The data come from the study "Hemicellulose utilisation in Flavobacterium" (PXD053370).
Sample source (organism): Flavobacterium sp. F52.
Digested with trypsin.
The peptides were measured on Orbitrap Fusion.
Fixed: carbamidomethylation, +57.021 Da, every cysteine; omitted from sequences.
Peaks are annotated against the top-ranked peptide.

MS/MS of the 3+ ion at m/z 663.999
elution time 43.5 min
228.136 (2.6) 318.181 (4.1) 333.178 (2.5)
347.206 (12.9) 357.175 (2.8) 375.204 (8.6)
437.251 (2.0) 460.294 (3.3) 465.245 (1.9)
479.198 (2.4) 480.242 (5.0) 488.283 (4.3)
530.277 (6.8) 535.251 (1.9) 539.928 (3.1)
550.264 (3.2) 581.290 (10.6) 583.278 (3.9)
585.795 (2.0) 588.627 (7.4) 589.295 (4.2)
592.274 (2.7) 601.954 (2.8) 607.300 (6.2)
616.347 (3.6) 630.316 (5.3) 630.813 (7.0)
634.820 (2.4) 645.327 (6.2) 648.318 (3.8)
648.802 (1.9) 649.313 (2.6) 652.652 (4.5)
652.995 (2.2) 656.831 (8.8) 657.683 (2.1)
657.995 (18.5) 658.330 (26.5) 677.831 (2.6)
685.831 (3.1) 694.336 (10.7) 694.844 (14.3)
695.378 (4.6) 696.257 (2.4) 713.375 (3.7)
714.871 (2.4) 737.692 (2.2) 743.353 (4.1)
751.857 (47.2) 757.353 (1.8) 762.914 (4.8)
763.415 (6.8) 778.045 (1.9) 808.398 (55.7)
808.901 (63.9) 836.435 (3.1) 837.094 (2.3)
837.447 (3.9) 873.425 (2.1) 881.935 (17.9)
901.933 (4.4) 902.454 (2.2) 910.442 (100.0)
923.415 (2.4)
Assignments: 333.178 -> y3 | 480.242 -> y4 | 581.290 -> y5 | 530.277 -> y9^2 | 630.316 -> y11^2 | 694.336 -> y12^2 | 751.857 -> y13^2 | 808.398 -> y14^2 | 881.935 -> y15^2 | 910.442 -> y16^2 | 607.300 -> y16^3 | 228.136 -> b3 | 375.204 -> b4 | 488.283 -> b5 | 592.274 -> b11^2 | 648.802 -> b12^2 | 585.795 -> y10-H2O^2 | 685.831 -> y12-NH3^2 | 743.353 -> y13-NH3^2 | 873.425 -> y15-NH3^2 | 901.933 -> y16-NH3^2 | 713.375 -> b7-H2O | 583.278 -> b11-H2O^2 | 347.206 -> a4 | 460.294 -> a5 | 657.995 -> precursor-H2O^3 | 658.330 -> precursor-NH3^3 | 318.181 -> LGF internal | 357.175 -> LDQ internal | 630.813 -> y11^2+i | 694.844 -> y12^2+i | 808.901 -> y14^2+i
Interpretation: GLGFLDQAEHDLITFEGK [almost certain, 99%]
PTMs: none; Monoisotopic mass: 1988.9844 Da; Explained intensity: 81%; Bonds covered: 12 of 17; Neutral mass: 1988.975 Da